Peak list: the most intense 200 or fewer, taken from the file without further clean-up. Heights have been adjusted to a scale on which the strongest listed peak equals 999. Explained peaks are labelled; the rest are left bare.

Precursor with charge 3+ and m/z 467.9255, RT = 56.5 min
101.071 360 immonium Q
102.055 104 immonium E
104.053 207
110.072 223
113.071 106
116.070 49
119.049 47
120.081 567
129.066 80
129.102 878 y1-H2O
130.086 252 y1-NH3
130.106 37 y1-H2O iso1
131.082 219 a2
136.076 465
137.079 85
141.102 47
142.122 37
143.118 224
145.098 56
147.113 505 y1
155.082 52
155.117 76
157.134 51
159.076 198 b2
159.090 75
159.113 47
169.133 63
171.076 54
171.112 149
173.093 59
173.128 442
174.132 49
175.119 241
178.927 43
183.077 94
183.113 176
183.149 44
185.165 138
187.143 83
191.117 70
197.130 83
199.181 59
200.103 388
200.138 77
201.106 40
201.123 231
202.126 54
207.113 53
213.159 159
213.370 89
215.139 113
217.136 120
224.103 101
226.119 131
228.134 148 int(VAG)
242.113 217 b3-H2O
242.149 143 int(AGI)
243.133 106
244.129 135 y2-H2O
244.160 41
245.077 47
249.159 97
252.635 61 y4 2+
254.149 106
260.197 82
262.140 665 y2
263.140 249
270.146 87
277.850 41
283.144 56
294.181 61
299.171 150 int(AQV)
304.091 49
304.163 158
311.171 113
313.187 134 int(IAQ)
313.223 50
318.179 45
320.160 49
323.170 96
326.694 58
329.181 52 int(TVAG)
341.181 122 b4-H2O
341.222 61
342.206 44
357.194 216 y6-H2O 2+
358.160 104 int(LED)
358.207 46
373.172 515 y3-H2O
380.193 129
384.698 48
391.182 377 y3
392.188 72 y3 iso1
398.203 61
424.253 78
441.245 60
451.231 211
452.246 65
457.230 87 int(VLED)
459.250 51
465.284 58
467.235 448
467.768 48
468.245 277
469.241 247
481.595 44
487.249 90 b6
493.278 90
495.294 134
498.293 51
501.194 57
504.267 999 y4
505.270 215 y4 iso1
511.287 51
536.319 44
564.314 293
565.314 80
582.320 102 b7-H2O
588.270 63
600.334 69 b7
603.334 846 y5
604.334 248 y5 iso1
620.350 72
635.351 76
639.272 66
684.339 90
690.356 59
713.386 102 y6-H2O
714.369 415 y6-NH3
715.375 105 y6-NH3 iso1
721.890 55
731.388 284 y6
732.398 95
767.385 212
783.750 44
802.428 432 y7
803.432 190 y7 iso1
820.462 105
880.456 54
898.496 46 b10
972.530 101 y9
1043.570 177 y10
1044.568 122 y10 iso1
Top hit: ASTVAGIAQVLEDK [secure]
PTMs: none | Theoretical neutral mass: 1400.7511 Da | Explained intensity: 48% | Protein match: ATP synthase subunit alpha (atpA, A0ABY0UWU8) | Order not shown by the fragments: A1-S2, T3-V4

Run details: The sample was taken from Maribacter sp. MAR_2009_72. Proteolysis was carried out with trypsin. The spectra come from Q Exactive HF, and fragmentation was by HCD.